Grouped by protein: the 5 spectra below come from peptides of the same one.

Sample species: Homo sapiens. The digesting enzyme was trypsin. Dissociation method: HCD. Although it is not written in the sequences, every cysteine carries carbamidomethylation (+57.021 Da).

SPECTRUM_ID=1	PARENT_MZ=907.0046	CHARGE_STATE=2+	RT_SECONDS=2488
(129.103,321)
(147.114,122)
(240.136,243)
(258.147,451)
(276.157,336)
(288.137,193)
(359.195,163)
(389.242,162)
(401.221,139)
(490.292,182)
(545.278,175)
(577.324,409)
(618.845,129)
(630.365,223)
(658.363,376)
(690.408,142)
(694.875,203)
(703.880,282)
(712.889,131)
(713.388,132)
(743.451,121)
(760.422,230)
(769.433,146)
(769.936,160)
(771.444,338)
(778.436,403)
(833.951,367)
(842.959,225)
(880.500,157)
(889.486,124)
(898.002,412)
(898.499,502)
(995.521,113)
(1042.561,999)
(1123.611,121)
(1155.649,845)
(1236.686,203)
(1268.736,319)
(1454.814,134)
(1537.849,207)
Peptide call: KETWILHSQISTIEK
Assignment confidence: secure, 99%
Other contenders: none close
Fragment matches: 129.10 (y1-H2O), 147.11 (y1), 240.14 (b2-H2O), 258.15 (b2), 276.16 (y2), 288.14 (int. TW), 359.20 (b3), 389.24 (y3), 401.22 (y7-NH3++), 490.29 (y4), 545.28 (b4), 577.32 (y5), 618.85 (b10++), 630.37 (a5), 658.36 (b5), 690.41 (y6), 703.88 (b12-H2O++), 712.89 (b12++), 713.39 (b12++ iso1), 743.45 (a6), 760.42 (b13-H2O++), 769.43 (b13++), 769.94 (b13++ iso1), 771.44 (b6), 778.44 (y13++), 833.95 (b14++), 842.96 (y14++), 898.00 (prec-H2O++), 898.50 (prec-NH3++), 1042.56 (y9), 1123.61 (b9), 1155.65 (y10), 1236.69 (b10), 1268.74 (y11), 1454.81 (y12), 1537.85 (b13)

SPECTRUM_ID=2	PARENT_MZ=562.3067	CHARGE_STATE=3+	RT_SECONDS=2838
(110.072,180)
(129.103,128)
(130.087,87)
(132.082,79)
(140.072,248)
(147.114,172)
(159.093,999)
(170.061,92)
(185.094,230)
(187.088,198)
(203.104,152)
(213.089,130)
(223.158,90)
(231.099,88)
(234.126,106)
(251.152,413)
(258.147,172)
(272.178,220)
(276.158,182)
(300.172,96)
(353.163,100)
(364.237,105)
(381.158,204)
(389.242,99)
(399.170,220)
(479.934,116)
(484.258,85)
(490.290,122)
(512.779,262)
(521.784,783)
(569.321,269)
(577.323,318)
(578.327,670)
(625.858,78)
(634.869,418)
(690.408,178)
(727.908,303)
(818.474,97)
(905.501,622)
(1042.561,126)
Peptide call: ETWILHSQISTIEK
Assignment confidence: secure, 99%
Other contenders: none close
Fragment matches: 110.07 (imm. H), 129.10 (y1-H2O), 130.09 (y1-NH3), 147.11 (y1), 159.09 (imm. W), 203.10 (a2), 213.09 (b2-H2O), 223.16 (int. LH-CO), 231.10 (b2), 251.15 (int. LH), 258.15 (y2-H2O), 272.18 (int. WI-CO), 276.16 (y2), 300.17 (int. WI), 364.24 (int. ILH), 389.24 (y3), 399.17 (b3-H2O), 490.29 (y4), 512.78 (y9-H2O++), 521.78 (y9++), 569.32 (y10-H2O++), 577.32 (y5), 578.33 (y10++), 625.86 (y11-H2O++), 634.87 (y11++), 690.41 (y6), 727.91 (y12++), 818.47 (y7), 905.50 (y8), 1042.56 (y9)

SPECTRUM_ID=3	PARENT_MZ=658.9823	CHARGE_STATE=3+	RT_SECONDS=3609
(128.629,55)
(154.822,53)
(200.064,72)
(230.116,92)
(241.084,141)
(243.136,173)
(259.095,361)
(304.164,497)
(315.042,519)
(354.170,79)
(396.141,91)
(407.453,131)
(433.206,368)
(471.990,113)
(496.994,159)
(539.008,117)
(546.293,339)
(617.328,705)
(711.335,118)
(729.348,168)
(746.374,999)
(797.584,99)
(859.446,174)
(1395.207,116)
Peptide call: EETQQLEEELEALEER
Assignment confidence: secure, 99%
Other contenders: none close
Fragment matches: 230.12 (int. TQ), 241.08 (b2-H2O), 243.14 (int. LE), 259.10 (b2), 304.16 (y2), 433.21 (y3), 546.29 (y4), 617.33 (y5), 711.34 (b6-H2O), 729.35 (b6), 746.37 (y6)

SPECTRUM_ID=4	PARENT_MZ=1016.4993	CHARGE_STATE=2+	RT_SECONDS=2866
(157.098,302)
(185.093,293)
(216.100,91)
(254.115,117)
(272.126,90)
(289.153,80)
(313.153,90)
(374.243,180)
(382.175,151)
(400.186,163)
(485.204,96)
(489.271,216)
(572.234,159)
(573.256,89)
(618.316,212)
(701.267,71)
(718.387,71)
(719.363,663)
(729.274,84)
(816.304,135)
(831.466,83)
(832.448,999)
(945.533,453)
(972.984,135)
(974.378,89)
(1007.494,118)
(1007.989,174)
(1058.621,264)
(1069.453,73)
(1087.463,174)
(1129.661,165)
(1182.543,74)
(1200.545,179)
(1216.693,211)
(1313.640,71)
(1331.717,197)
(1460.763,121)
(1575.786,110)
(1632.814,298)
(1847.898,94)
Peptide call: SPSQGDEDSALILTQ[+0.9840]DNLK
Assignment confidence: secure, 99%
Other contenders: none close
Fragment matches: 157.10 (a2), 185.09 (b2), 216.10 (int. SQ), 254.12 (b3-H2O), 272.13 (b3), 313.15 (int. PSQ), 374.24 (y3), 382.18 (b4-H2O), 400.19 (b4), 485.20 (int. PSQGD), 489.27 (y4), 572.23 (b6), 618.32 (y5), 719.36 (y6), 816.30 (b8), 832.45 (y7), 945.53 (y8), 972.98 (y18++), 974.38 (b10), 1007.49 (prec-H2O++), 1007.99 (prec-NH3++), 1058.62 (y9), 1069.45 (b11-H2O), 1087.46 (b11), 1129.66 (y10), 1182.54 (b12-H2O), 1200.55 (b12), 1216.69 (y11), 1313.64 (b13), 1331.72 (y12), 1460.76 (y13), 1575.79 (y14), 1632.81 (y15), 1847.90 (y17)

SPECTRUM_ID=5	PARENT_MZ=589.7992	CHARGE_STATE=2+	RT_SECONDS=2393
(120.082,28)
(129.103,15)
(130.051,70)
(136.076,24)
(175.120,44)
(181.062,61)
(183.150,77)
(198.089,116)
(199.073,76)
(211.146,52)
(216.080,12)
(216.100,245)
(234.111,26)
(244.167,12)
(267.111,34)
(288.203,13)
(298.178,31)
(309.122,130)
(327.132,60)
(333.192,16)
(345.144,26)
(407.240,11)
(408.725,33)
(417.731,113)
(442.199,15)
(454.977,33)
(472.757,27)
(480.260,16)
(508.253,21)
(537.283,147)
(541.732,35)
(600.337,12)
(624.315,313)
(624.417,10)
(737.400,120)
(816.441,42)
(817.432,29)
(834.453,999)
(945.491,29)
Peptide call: [+42.0106]-SSQPLSGFSAR
Assignment confidence: secure, 99%
Other contenders: none close
Fragment matches: 120.08 (imm. F), 130.05 (b1), 175.12 (y1), 183.15 (int. PL-CO), 198.09 (int. SQ-H2O), 199.07 (b2-H2O), 211.15 (int. PL), 216.10 (int. SQ), 298.18 (int. PLS), 327.13 (b3-H2O), 333.19 (y3), 345.14 (b3), 408.73 (y8-H2O++), 417.73 (y8++), 442.20 (b4), 472.76 (y9-H2O++), 480.26 (y4), 537.28 (y5), 624.32 (y6), 737.40 (y7), 816.44 (y8-H2O), 817.43 (y8-NH3), 834.45 (y8), 945.49 (y9-NH3)

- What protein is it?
  Phosphatidylinositol-3-phosphate phosphatase MTMR7 (MTMR7, Q9Y216).

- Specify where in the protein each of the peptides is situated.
  KETWILHSQISTIEK (46-60), ETWILHSQISTIEK (47-60), SSQPLSGFSAR (205-215), EETQQLEEELEALEER (526-541), SPSQGDEDSALILTQDNLK (593-611).

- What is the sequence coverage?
  61 of 660 residues covered (9%).